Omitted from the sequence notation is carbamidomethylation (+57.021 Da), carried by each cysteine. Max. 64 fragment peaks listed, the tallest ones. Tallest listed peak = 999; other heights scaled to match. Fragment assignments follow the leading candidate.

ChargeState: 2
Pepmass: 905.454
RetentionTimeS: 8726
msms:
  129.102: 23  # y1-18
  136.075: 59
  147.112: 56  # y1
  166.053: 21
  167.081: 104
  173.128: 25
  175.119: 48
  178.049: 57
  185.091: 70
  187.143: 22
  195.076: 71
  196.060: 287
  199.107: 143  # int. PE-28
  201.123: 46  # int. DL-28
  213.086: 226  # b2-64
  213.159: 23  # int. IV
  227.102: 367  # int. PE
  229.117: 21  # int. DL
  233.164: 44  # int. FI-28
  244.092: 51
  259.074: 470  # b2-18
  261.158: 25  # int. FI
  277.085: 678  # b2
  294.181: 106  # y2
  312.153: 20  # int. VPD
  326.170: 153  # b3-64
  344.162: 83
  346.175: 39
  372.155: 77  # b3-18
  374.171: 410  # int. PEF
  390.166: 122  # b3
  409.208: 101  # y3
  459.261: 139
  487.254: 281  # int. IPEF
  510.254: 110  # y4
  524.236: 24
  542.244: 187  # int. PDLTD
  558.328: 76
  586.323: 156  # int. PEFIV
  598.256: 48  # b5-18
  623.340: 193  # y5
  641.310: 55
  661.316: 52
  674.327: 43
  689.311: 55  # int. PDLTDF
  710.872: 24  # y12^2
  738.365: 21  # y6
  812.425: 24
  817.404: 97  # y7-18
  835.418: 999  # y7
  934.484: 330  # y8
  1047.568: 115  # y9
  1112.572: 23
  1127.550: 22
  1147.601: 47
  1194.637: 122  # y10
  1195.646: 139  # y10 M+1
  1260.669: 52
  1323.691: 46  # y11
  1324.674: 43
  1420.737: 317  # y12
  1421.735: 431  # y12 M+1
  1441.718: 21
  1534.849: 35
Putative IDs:
1. EM(ox)IPEFIVPDLTDFK (confidence 0.99)
Calculated mass: 1808.8906 Da
Explained intensity: 81%
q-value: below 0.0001
From protein: MRPL41 (MEDL_535, A0A8S3PQF6)
Organism: Mytilus edulis
Stretches of unproven order: E1-M2

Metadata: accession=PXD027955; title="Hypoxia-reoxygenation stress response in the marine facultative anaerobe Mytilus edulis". The biological material was derived from Mytilus edulis. Recorded for this sample: material: digestive gland mitochondria; extract: phosphoprotein enrichment; treatment: hypoxia-reoxygenation (10 min anoxia, 15 min reoxygenation). The enzyme used for digestion was trypsin. MS/MS acquired on Q Exactive.